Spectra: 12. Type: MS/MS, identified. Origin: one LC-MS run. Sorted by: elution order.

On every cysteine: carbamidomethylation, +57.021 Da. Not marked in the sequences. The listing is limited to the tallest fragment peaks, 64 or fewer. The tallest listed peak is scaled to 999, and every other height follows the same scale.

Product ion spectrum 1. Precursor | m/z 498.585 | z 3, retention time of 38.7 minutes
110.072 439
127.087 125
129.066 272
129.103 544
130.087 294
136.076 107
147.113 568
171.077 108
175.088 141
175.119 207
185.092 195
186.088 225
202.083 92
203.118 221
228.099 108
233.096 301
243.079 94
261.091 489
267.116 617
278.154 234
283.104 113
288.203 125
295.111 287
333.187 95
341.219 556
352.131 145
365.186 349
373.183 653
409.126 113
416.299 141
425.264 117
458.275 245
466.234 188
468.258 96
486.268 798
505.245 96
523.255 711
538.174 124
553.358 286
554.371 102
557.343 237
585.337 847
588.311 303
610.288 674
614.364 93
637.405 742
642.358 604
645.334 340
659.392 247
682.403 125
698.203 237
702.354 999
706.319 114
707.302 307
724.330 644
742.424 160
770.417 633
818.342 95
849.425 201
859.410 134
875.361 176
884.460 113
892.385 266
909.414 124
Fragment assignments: {"y1": 147.11, "y2": 278.15, "y3": 365.19, "y4": 466.23, "y5": 523.26, "y6": 610.29, "y7": 724.33, "y9": 909.41, "b3": 373.18, "b4": 486.27, "b5": 585.34, "b6": 642.36, "b7": 770.42, "b8": 884.46, "y1-H2O": 129.10, "y1-NH3": 130.09, "y5-H2O": 505.25, "y7-H2O": 706.32, "y7-NH3": 707.30, "y9-NH3": 892.39, "b4-H2O": 468.26, "a4": 458.28, "a5": 557.34, "a6": 614.36, "a7": 742.42, "internal-GQ": 186.09, "internal-NS": 202.08}
Possible sequences:
1) TDRIVGQNSGTSMK, probability 99%
Calculated mass: 1492.7304 Da
Share of listed intensity explained: 52%

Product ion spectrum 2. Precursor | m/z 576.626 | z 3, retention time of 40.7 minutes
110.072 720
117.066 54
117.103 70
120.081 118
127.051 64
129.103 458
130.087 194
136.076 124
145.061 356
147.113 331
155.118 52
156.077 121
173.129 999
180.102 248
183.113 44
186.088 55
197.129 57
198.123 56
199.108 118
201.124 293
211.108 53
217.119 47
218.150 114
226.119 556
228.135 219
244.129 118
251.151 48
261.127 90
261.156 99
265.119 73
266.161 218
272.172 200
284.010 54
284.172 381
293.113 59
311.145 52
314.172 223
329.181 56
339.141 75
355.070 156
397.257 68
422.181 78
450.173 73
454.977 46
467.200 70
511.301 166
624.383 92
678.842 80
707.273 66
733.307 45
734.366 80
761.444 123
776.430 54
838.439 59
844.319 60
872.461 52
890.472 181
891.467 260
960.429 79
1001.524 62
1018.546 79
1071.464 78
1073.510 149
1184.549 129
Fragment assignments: {"y1": 147.11, "y2": 284.17, "y3": 397.26, "y4": 511.30, "y5": 624.38, "y6": 761.44, "y8": 1018.55, "y12++": 678.84, "b1": 145.06, "b2": 244.13, "y1-H2O": 129.10, "y1-NH3": 130.09, "y2-H2O": 266.16, "y8-NH3": 1001.52, "y13-NH3++": 734.37, "b2-H2O": 226.12, "a1": 117.07, "internal-GSGH": 339.14, "imm(H)": 110.07}
Possible sequences:
1) [+43.0058]-TVQGSGHQEHINIHK, probability 99%
Calculated mass: 1726.8499 Da
Share of listed intensity explained: 44%

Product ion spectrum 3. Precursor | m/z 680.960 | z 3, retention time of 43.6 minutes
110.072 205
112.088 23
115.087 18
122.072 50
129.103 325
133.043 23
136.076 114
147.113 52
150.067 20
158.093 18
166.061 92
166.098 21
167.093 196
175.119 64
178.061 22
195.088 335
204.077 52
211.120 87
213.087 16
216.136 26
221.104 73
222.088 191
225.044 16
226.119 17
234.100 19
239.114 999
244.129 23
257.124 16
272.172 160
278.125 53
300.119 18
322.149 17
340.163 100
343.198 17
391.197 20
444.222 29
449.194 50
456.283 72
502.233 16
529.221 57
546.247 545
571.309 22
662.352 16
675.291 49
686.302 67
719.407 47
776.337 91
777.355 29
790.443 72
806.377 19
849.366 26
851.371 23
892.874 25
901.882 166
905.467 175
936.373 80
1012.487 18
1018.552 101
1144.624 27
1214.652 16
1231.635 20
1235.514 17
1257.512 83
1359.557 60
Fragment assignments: {"y1": 175.12, "y4": 449.19, "y5": 546.25, "y6": 675.29, "y7": 776.34, "y8": 936.37, "y11": 1359.56, "y15++": 901.88, "b2": 239.11, "b3": 340.16, "y1-NH3": 158.09, "y5-NH3": 529.22, "y15-H2O++": 892.87, "b2-H2O": 221.10, "b3-H2O": 322.15, "a2": 211.12, "internal-TGER": 444.22, "imm(H)": 110.07, "imm(R-NH3)": 112.09, "imm(C(cam))": 133.04, "imm(Y)": 136.08}
Possible sequences:
1) THTGERPYYCTEPGCGR, probability 99%
Calculated mass: 2039.8578 Da
Share of listed intensity explained: 52%
Further peaks fit a co-eluting peptide: VDKLDASESLRK, charge 2, m/z 680.88; its peaks: y1 147.11, b3 343.20, b4 456.28, b5 571.31, y6 719.41, y7 790.44, y8 905.47, y9 1018.55

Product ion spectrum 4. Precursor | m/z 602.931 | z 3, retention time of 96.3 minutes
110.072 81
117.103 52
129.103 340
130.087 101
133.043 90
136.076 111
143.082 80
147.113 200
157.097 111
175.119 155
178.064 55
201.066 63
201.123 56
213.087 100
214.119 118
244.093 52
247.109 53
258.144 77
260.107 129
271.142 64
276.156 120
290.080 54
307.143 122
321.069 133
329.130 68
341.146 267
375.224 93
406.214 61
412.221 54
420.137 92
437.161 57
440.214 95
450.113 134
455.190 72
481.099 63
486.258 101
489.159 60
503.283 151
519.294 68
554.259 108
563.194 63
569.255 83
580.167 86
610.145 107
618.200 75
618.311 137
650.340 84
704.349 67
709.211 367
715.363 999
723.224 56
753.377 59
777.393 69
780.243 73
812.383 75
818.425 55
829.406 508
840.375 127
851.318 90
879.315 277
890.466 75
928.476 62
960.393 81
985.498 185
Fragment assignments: {"y1": 147.11, "y2": 276.16, "y3": 375.22, "y4": 503.28, "y5": 618.31, "y6": 715.36, "y7": 829.41, "y8": 928.48, "y9": 985.50, "b2": 260.11, "b3": 420.14, "b4": 580.17, "b5": 709.21, "b7": 879.32, "y1-H2O": 129.10, "y1-NH3": 130.09, "y2-H2O": 258.14, "y4-NH3": 486.26, "y7-NH3": 812.38, "a7": 851.32, "internal-GV": 157.10, "internal-PD": 213.09, "internal-VN": 214.12, "internal-DQ": 244.09, "internal-GVN": 271.14, "internal-CE": 290.08, "internal-CC": 321.07, "internal-PDQ": 341.15, "internal-PDQV": 440.21, "internal-CCE": 450.11, "internal-NPDQ": 455.19, "internal-CCC": 481.10, "internal-CCEL": 563.19, "internal-PDQVE": 569.26, "internal-CCCE": 610.15, "imm(C(cam))": 133.04}
Possible sequences:
1) VCCCELGVNPDQVEK, probability 99%
Calculated mass: 1805.7746 Da
Share of listed intensity explained: 73%

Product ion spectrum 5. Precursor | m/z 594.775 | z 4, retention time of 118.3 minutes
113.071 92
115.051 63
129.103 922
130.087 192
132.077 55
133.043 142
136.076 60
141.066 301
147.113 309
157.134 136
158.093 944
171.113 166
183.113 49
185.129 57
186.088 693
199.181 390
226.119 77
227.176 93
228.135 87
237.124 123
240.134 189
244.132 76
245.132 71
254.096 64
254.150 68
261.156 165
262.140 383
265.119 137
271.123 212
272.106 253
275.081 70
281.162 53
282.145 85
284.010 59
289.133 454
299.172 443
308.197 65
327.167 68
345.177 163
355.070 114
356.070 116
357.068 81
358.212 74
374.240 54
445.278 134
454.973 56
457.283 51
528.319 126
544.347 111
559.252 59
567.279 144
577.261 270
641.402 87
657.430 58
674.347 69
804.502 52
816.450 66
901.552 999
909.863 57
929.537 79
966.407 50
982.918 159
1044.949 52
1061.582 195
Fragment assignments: {"y1": 147.11, "y2": 262.14, "y15++": 982.92, "b2": 186.09, "b3": 299.17, "y1-H2O": 129.10, "y1-NH3": 130.09, "y2-H2O": 244.13, "b3-H2O": 281.16, "b3-NH3": 282.15, "a2": 158.09, "imm(C(cam))": 133.04}
Possible sequences:
1) NAIINCLDEDRQREEEEDK, probability 90%
Calculated mass: 2375.0659 Da
Share of listed intensity explained: 39%
Further peaks fit a co-eluting peptide: KCPFIVALNK, charge 2, m/z 595.34; its peaks: y2 261.16, b2 289.13, y3 374.24, y4 445.28, y5 544.35, y6 657.43, y7 804.50, b7 816.45, y8 901.55, y9 1061.58

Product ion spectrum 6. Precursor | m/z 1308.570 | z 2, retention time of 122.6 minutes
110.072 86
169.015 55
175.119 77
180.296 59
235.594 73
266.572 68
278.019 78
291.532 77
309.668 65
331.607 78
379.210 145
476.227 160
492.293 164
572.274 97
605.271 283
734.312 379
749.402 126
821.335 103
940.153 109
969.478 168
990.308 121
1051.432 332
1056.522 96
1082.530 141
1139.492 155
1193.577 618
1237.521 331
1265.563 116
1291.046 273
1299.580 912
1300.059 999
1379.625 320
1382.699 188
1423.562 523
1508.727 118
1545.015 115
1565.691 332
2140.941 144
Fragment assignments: {"y1": 175.12, "y3": 379.21, "y4": 492.29, "y7": 749.40, "y9": 969.48, "y10": 1056.52, "y11": 1193.58, "y13": 1379.63, "y15": 1565.69, "y20": 2140.94, "y21++": 1139.49, "b4": 476.23, "b5": 605.27, "b6": 734.31, "b7": 821.34, "b9": 1051.43, "b11": 1237.52, "b13": 1423.56, "parent-H2O++": 1299.58, "parent-NH3++": 1300.06, "imm(H)": 110.07}
Possible sequences:
1) [-17.0265]-QVQHEESTEGEADHSGYAGELGFR, probability 99%
Calculated mass: 2615.1161 Da
Share of listed intensity explained: 78%

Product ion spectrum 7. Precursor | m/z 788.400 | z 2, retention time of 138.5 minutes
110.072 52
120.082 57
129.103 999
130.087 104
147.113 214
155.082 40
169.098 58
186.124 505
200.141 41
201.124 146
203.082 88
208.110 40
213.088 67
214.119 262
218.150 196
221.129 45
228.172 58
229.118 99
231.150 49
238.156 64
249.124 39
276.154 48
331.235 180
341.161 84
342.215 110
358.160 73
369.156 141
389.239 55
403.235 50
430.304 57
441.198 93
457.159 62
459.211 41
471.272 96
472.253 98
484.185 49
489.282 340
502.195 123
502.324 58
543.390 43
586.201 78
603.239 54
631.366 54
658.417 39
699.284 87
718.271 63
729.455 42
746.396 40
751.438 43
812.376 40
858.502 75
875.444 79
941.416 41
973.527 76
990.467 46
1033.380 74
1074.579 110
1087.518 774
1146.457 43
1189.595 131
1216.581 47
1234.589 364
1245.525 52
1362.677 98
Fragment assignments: {"y1": 147.11, "y2": 276.15, "y3": 389.24, "y4": 502.32, "y5": 631.37, "y6": 746.40, "y7": 875.44, "y8": 990.47, "y9": 1087.52, "y10": 1234.59, "y11": 1362.68, "b2": 214.12, "b3": 342.22, "b4": 489.28, "y1-H2O": 129.10, "y1-NH3": 130.09, "y10-H2O": 1216.58, "b4-H2O": 471.27, "b4-NH3": 472.25, "a2": 186.12, "internal-PD": 213.09, "internal-VK": 228.17, "internal-DEI": 358.16, "internal-PDED": 457.16, "internal-PDEDE": 586.20, "internal-PDEDEI": 699.28, "imm(F)": 120.08}
Possible sequences:
1) NVKFPDEDEILEK, probability 99%
Calculated mass: 1574.7828 Da
Share of listed intensity explained: 64%

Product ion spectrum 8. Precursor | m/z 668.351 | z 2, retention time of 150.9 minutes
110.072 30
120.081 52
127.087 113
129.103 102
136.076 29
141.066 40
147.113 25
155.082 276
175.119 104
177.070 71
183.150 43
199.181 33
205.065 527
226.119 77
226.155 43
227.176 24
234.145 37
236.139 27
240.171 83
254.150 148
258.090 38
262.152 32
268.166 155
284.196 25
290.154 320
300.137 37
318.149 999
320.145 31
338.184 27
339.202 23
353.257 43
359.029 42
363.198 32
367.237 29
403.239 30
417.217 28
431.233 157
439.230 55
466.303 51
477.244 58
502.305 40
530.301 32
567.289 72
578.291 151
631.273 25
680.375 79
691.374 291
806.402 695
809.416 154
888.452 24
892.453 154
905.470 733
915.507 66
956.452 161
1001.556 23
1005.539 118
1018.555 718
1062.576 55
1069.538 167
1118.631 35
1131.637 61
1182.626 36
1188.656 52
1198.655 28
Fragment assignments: {"y1": 175.12, "y2": 262.15, "y3": 363.20, "y4": 477.24, "y5": 578.29, "y6": 691.37, "y7": 806.40, "y8": 905.47, "y9": 1018.56, "y10": 1131.64, "y11": 1188.66, "b2": 205.07, "b3": 318.15, "b4": 431.23, "b5": 530.30, "y8-NH3": 888.45, "b2-CH4SO": 141.07, "b3-CH4SO": 254.15, "b3-H2O": 300.14, "b4-CH4SO": 367.24, "b5-CH4SO": 466.30, "a2": 177.07, "a3": 290.15, "a4": 403.24, "a5": 502.31, "internal-LL-CO": 199.18, "internal-LL": 227.18, "internal-GLL": 284.20}
Possible sequences:
1) M[+15.9949]GLLVDLTNTSR, probability 99%
Calculated mass: 1334.6864 Da
Share of listed intensity explained: 68%

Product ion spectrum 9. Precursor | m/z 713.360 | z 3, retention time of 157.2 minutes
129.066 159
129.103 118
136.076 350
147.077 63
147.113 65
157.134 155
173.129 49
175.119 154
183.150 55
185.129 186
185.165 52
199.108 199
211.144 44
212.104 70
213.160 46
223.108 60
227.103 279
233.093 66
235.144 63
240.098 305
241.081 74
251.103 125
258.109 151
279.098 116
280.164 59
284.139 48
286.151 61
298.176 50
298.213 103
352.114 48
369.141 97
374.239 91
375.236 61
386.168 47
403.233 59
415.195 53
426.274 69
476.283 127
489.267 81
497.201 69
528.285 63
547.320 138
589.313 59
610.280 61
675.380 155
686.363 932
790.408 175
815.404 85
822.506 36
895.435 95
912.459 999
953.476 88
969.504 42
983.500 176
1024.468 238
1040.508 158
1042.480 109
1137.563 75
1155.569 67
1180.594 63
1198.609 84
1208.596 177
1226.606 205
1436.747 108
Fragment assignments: {"y1": 175.12, "y3": 403.23, "y4": 589.31, "y5": 686.36, "y6": 815.40, "y7": 912.46, "y8": 983.50, "b2": 258.11, "b8": 1042.48, "b9": 1155.57, "b10": 1226.61, "y2-H2O": 286.15, "b2-H2O": 240.10, "b2-NH3": 241.08, "b3-H2O": 369.14, "b4-H2O": 497.20, "b5-H2O": 610.28, "b7-H2O": 895.44, "b8-H2O": 1024.47, "b9-H2O": 1137.56, "b10-H2O": 1208.60, "a10": 1198.61, "internal-LA-CO": 157.13, "internal-LA": 185.13, "internal-PE-CO": 199.11, "internal-PE": 227.10, "internal-PW": 284.14, "internal-QEQ": 386.17, "internal-ERE": 415.20}
Possible sequences:
1) EQEQLERELAPEPWVER, probability 99%
Calculated mass: 2137.0440 Da
Share of listed intensity explained: 62%

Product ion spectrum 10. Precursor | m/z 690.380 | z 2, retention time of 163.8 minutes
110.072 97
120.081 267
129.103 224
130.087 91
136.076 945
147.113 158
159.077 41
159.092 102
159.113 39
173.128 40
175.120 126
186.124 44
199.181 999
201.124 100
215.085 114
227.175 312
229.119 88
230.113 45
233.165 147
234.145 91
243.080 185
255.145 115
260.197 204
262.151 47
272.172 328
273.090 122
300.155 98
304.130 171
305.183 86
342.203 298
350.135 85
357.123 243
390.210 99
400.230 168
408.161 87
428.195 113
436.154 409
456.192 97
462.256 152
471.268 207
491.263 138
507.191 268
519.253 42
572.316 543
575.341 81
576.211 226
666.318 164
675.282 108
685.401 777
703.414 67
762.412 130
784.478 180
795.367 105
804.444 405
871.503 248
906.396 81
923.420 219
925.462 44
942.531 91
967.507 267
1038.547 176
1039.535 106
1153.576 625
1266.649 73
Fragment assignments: {"y1": 147.11, "y2": 260.20, "y4": 462.26, "y5": 575.34, "y7": 804.44, "y8": 967.51, "y9": 1038.55, "y10": 1153.58, "y11": 1266.65, "b2": 227.18, "b3": 342.20, "y1-H2O": 129.10, "y1-NH3": 130.09, "a2": 199.18, "internal-IS-CO": 173.13, "internal-IS": 201.12, "internal-LD": 229.12, "internal-TQ": 230.11, "internal-LDA": 300.16, "internal-DAY": 350.14, "imm(Y)": 136.08}
Possible sequences:
1) LLDAYTQISDLK, probability 90%
Calculated mass: 1378.7344 Da
Share of listed intensity explained: 44%

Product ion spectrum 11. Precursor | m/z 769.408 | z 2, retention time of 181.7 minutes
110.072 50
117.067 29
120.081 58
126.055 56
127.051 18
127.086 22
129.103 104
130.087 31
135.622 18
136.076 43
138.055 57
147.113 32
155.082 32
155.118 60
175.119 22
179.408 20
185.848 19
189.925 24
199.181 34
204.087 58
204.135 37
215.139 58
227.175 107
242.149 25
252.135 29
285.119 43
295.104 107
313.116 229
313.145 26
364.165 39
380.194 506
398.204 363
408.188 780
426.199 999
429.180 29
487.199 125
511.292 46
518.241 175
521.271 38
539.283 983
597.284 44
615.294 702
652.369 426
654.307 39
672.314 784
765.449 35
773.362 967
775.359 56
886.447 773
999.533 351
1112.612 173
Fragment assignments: {"y1": 147.11, "y2": 204.14, "y3": 364.17, "y5": 518.24, "y6": 615.29, "y7": 672.31, "y8": 773.36, "y9": 886.45, "y10": 999.53, "y11": 1112.61, "b4": 313.12, "b5": 426.20, "b6": 539.28, "b7": 652.37, "b8": 765.45, "y1-H2O": 129.10, "y1-NH3": 130.09, "b4-H2O": 295.10, "b5-H2O": 408.19, "b6-H2O": 521.27, "a4": 285.12, "a5": 398.20, "a6": 511.29, "internal-GP-CO": 127.09, "internal-GP": 155.08, "internal-IL-CO": 199.18, "internal-IT": 215.14, "internal-IL": 227.18, "internal-GPP": 252.14}
Possible sequences:
1) [-17.0265]-QGGSILLITGPPGCGK, probability 99%
Calculated mass: 1536.7970 Da
Share of listed intensity explained: 86%

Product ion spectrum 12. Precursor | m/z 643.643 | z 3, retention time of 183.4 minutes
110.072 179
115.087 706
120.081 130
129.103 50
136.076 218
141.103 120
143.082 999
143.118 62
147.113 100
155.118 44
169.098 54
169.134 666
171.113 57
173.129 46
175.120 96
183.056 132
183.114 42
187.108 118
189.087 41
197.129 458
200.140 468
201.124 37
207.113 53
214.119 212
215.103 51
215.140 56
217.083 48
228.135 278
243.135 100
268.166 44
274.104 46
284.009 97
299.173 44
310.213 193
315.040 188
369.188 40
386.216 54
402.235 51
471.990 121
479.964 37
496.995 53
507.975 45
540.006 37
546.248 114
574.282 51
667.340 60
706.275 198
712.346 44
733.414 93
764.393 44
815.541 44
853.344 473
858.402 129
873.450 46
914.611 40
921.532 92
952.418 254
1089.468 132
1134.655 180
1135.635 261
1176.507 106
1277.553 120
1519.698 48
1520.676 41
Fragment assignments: {"y1": 175.12, "y3": 386.22, "y4": 546.25, "y5": 706.28, "y6": 853.34, "y7": 952.42, "y8": 1089.47, "y9": 1176.51, "y10": 1277.55, "y12": 1519.70, "y14++": 858.40, "b1": 143.08, "b2": 214.12, "y3-NH3": 369.19, "a1": 115.09, "internal-AP-CO": 141.10, "internal-AP": 169.10, "internal-PV-CO": 169.13, "internal-TS": 189.09, "internal-PV": 197.13, "internal-LE-CO": 215.14, "internal-LE": 243.14, "internal-APV": 268.17, "internal-PVL": 310.21, "imm(H)": 110.07, "imm(F)": 120.08}
Possible sequences:
1) [+43.0058]-VAPVLETSHVFCCPNR, probability 99%
Calculated mass: 1927.9033 Da
Share of listed intensity explained: 62%

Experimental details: The sample was taken from Homo sapiens. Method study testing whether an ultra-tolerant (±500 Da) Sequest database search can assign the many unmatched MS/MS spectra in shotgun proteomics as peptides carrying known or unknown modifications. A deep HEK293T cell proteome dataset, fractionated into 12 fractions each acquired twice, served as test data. Experimental condition: strain: HEK293T; material: cells; method: Q Exactive, data-dependent MS/MS. Digestion was done with trypsin. Fragmentation method: HCD.